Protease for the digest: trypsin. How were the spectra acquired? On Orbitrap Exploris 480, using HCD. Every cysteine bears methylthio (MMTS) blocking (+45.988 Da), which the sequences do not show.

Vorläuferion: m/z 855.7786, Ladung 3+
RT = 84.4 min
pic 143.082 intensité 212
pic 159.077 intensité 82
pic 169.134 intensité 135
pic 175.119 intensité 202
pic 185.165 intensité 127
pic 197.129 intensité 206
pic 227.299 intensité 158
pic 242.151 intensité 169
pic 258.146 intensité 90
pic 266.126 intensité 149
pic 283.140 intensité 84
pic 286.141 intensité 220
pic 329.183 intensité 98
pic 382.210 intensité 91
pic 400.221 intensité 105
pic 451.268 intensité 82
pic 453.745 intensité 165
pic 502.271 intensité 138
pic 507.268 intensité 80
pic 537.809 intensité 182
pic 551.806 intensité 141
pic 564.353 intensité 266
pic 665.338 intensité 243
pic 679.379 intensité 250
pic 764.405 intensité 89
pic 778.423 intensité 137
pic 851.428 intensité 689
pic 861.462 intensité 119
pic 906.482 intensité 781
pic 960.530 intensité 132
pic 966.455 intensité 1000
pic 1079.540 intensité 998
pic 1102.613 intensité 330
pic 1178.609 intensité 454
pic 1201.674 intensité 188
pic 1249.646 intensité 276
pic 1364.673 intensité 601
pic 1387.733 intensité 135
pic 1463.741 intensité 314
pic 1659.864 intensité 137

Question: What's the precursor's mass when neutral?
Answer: It comes to 2564.314 Da, via (m/z − 1.00728) × 3.

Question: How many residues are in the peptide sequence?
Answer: 24 amino acid residues.

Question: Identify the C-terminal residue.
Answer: Arginine [R].

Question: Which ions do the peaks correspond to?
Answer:
y1 +R	175.119
y3 +IY	451.268
y4 +I	564.353
y5 +D	679.379
y7 +GD	851.428
y8 +D	966.455
y9 +I	1079.540
y10 +V	1178.609
y11 +A	1249.646
y12 +N(+0.98)	1364.673
y13 +V	1463.741
y15 +PV	1659.864
b2 +AA	143.082
b3 +V	242.151
b4 +S	329.183
b5 +A	400.221
b8 +LQH	778.423
b9 +Q	906.482
b9^2	453.745
b10^2 +P	502.271
b11 +V	1102.613
b11^2	551.806
b12 +V	1201.674
b14 +N(+0.98)A	1387.733
b5-H2O	382.210
internal-SA	159.077
internal-PV-CO	169.134
internal-PV	197.129
internal-AVS	258.146
internal-QH	266.126
internal-VN(+0.98)A	286.141
internal-LQHQ	507.268

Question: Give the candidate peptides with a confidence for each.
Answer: AAVSALQHQPVVN(+0.98)AVIDGDDIIYR
Est. probability: 99%